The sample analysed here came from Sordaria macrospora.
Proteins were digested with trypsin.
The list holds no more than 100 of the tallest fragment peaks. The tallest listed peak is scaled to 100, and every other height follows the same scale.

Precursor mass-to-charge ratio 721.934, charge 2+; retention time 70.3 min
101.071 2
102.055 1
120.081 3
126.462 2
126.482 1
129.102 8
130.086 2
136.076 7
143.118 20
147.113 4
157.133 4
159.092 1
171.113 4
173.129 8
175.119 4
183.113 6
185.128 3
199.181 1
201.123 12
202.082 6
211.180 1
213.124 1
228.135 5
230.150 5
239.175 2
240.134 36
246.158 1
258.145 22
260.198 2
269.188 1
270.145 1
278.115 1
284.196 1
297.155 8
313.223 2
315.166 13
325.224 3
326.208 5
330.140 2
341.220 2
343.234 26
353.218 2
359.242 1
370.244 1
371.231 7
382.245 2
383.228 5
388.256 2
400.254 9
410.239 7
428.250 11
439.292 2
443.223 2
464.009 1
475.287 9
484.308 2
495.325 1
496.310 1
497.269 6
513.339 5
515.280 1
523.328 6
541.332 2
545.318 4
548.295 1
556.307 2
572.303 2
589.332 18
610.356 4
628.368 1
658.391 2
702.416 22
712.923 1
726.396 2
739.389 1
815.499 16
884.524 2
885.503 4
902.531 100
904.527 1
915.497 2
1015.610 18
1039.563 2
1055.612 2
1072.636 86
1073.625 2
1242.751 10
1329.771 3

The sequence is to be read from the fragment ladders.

Since the precursor at m/z 721.934 has charge 2+, its neutral mass is 1441.853 Da.

Beginning at water plus a proton (19.018), read the y ions from the C-terminus:
y1 147.113: +128.095 = K
y2 260.198: +113.085 = L/I
y3 388.256: +128.058 = Q
y4 475.287: +87.031 = S
y5 589.332: +114.045 = N
y6 702.416: +113.084 = L/I
y7 815.499: +113.083 = L/I
y8 902.531: +87.032 = S
y9 1015.610: +113.079 = L/I
y10 1072.636: +57.026 = G
y12 1242.751: +170.115 = a gap consistent with A + V, or G + L/I
y13 1329.771: +87.020 = S
Interval from the last y ion to the full peptide (MH+): 113.09 = L/I

b-ion ladder, read starting at the N-terminus, from a single proton (1.007):
b2 201.123: +200.116 = a gap consistent with L/I + S, or T + V
b3 258.145: +57.022 = G
b4 371.231: +113.086 = L/I
b5 428.250: +57.019 = G
b6 541.332: +113.082 = L/I
b7 628.368: +87.036 = S
b? 1055.612: +427.244 = a gap (residues unknown)
The gap from the last b ion to the whole peptide (MH+, less water) is 369.24, which corresponds to a gap (residues unknown)

The peptide assignment is LSGIGISLINSQLK, for which the calculated mass is 1441.850 Da. The steps do not tell L from I, so the letters chosen there are not shown by the ladders.

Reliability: 99%
Peak assignments:
101.071  immonium Q
129.102  y1-H2O
130.086  y1-NH3
143.118  int(GI-CO)
147.113  y1
171.113  int(GI)
173.129  a2
183.113  b2-H2O
201.123  b2
202.082  int(NS)
228.135  int(IN)
230.150  a3
240.134  b3-H2O
258.145  b3
260.198  y2
284.196  int(IGI)
297.155  int(INS-H2O)
315.166  int(INS)
330.140  int(NSQ)
341.220  int(LIN)
343.234  a4
353.218  b4-H2O
370.244  y3-H2O
371.231  b4
388.256  y3
400.254  a5
410.239  b5-H2O
428.250  b5
443.223  int(INSQ)
475.287  y4
513.339  a6
523.328  b6-H2O
541.332  b6
572.303  y5-NH3
589.332  y5
610.356  b7-H2O
628.368  b7
702.416  y6
712.923  parent-H2O^2+
815.499  y7
884.524  y8-H2O
885.503  y8-NH3
902.531  y8
1015.610  y9
1055.612  b11
1072.636  y10
1242.751  y12
1329.771  y13